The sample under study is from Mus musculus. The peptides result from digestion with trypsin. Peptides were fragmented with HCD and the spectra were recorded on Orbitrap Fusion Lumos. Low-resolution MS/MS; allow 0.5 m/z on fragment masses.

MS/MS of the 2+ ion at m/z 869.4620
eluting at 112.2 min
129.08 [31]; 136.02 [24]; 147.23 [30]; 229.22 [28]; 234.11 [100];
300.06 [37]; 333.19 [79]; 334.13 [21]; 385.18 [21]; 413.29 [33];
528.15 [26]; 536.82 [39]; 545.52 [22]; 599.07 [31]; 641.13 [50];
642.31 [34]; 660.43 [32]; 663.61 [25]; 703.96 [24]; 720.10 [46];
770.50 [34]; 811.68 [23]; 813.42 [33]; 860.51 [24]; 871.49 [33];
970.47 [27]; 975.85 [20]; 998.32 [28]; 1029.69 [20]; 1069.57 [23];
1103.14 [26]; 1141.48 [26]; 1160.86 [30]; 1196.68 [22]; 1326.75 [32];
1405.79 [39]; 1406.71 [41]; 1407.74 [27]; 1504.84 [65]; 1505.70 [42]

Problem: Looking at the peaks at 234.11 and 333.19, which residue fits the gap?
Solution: Gap 99.08: valine (V), residue mass 99.07.

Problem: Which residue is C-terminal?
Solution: K, lysine.

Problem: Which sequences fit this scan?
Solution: (+42.01)-AADIEQVFRSFVVSK
Confidence: 0.99

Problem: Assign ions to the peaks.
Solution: 147.23 y1; 234.11 y2; 333.19 y3; 1196.68 y10; 599.07 y10 2+; 663.61 y11 2+; 720.10 y12 2+; 813.42 y14 2+; 300.06 b3; 413.29 b4; 536.82 b9 2+; 1405.79 b12; 1504.84 b13; 129.08 y1-H2O; 1141.48 b10-H2O; 385.18 a4; 860.51 p-H2O 2+; 1406.71 b12 isotope; 1505.70 b13 isotope

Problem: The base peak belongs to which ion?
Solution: m/z 234.11 corresponds to y2, i.e. the last 2 residues (SK), charge 1+.

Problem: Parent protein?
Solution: Protein SON (Son, Q9QX47), residues 2 to 16.